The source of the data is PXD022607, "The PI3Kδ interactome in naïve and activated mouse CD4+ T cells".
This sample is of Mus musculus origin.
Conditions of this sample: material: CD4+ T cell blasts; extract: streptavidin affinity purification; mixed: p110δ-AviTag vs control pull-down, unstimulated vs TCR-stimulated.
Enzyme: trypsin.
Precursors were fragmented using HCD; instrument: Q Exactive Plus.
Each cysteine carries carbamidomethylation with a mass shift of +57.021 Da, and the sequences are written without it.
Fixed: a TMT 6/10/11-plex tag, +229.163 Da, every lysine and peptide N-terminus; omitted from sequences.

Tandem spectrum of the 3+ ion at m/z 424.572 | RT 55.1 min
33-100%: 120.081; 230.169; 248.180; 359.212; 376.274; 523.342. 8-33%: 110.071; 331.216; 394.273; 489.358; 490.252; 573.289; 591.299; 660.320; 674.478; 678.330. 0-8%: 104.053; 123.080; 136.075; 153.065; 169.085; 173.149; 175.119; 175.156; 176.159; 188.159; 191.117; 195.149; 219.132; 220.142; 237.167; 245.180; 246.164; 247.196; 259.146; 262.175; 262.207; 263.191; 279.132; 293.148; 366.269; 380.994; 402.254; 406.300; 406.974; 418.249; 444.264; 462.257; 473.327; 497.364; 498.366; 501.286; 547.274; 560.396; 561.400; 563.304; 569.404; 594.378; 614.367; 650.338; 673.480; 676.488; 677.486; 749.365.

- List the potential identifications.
  - EMTSAFK (confidence 0.98)

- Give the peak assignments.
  {"104.053": "immonium M", "120.081": "immonium F", "230.169": "whole tag", "262.175": "y2(2+)", "331.216": "a1", "359.212": "b1", "376.274": "y1", "462.257": "a2", "490.252": "b2", "523.342": "y2", "563.304": "a3", "573.289": "b3-H2O", "591.299": "b3", "594.378": "y3", "650.338": "a4", "660.320": "b4-H2O", "678.330": "b4", "749.365": "b5"}

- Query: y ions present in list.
  y1, y2 and y3.

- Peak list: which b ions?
  b1, b2, b3, b4 and b5.

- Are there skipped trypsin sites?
  None.

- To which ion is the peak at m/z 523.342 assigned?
  Peak m/z 523.342 -> y2: the last 2 residues (FK), charge 1+.